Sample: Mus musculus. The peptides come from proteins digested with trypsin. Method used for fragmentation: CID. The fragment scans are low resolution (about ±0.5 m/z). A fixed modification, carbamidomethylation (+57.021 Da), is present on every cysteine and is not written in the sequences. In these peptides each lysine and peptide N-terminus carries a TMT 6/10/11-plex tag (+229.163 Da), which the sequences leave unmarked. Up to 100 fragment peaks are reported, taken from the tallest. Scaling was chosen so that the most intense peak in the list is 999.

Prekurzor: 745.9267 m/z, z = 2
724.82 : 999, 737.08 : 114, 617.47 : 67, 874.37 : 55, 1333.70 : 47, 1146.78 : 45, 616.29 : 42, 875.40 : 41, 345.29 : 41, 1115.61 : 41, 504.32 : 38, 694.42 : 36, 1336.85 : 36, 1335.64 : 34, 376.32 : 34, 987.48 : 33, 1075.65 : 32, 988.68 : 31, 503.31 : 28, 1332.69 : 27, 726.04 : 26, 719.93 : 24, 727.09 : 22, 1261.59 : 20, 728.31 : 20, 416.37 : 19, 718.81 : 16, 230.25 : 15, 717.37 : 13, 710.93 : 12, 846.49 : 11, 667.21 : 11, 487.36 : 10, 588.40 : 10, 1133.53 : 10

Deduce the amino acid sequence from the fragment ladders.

The neutral mass calculated from the precursor m/z 745.9267 and charge 2+ is 1489.839 Da.

y-ion series, C-terminus onward, starting at 19.018 (water plus a proton):
y1 376.32: +357.30 = K(+229.16)
y2 504.32: +128.00 = Q
y3 617.47: +113.15 = L/I
y? 1075.65: +458.18 = a gap that may be K(+229.16) + T (this step gives no order)
y? 1146.78: +71.13 = A
The gap from the last y ion to the whole peptide (MH+) is 344.07, which corresponds to D with the terminal +229.16

b ladder, starting at 1.007 for a proton, read from the N-terminus:
b1 345.29: +344.28 = D with the terminal +229.16
b3 503.31: +158.02 = a gap that may be A + S, or G + T (this step gives no order)
b4 616.29: +112.98 = L/I
b6 874.37: +258.08 = perhaps E + E
b7 987.48: +113.11 = L/I
b8 1115.61: +128.13 = Q
Final b -> MH+ less water: 357.23 = K(+229.16)

Across the two ladders, b 503.31 to the complement of y 1075.65: 87.11 = S

So far the sequence reads DASL[258.08]LQK, with masses in place of the unread parts. L is written for L/I.

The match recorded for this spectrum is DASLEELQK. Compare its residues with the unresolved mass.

258.08: EE, 258.085 by calculation
The whole peptide comes to 1489.839 Da, against 1489.839 measured.

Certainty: 99%
Peaks accounted for: 345.29 -> b1; 376.32 -> y1; 503.31 -> b3; 504.32 -> y2; 616.29 -> b4; 617.47 -> y3; 737.08 -> prec-H2O(2+); 874.37 -> b6; 987.48 -> b7; 1075.65 -> y7; 1115.61 -> b8; 1146.78 -> y8